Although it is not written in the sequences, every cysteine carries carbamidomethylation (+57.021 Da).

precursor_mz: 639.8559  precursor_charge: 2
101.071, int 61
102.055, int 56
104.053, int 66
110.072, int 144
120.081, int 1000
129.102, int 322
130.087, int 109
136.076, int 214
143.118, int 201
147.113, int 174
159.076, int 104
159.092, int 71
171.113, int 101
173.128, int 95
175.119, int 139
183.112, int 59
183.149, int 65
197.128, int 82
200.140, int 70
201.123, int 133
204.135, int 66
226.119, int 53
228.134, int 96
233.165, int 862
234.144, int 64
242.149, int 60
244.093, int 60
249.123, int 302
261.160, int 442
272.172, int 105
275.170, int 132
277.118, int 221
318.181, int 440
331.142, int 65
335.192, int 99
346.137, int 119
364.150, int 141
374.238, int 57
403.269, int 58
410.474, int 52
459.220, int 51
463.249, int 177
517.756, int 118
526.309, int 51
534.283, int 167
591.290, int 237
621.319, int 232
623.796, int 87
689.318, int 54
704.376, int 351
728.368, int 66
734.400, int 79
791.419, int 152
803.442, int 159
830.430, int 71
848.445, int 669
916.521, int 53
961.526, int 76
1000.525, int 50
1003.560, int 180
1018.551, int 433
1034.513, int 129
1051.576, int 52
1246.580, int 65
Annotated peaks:
- 147.11: y1 +K
- 234.14: y2 +S
- 335.19: y3 +T
- 463.25: y5 +GA
- 534.28: y6 +A
- 621.32: y7 +S
- 734.40: y8 +L
- 791.42: y9 +G
- 848.45: y10 +G
- 961.53: y11 +I
- 1018.55: y12 +G
- 261.16: b2 +FL
- 318.18: b3 +G
- 129.10: y1-H2O
- 130.09: y1-NH3
- 830.43: y10-H2O
- 233.17: a2
- 143.12: internal LG-CO
- 159.08: internal SA
- 171.11: internal LG
- 173.13: internal LS-CO
- 183.11: internal LS-H2O
- 201.12: internal LS
- 228.13: internal GIG
- 120.08: Imm-F
Putative IDs:
  FLGIGGLSAGATSK (confidence 99%)
Modified residues: none
Elemental formula: C57H95N15O18
Monoisotopic mass: 1277.6980 Da
Precursor error: -0.6 ppm
Share of listed intensity explained: 60%
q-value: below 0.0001
Residues whose order the peaks leave open: F1-L2, G10-A11

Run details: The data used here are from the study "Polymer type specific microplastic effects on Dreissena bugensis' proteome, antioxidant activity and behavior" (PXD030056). In terms of species, the sample is from Dreissena rostriformis bugensis. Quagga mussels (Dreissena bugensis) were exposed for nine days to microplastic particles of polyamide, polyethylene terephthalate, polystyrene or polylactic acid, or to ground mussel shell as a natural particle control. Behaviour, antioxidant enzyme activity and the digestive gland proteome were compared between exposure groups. The proteins were cleaved with trypsin. For these measurements the instrument was Q Exactive HF-X.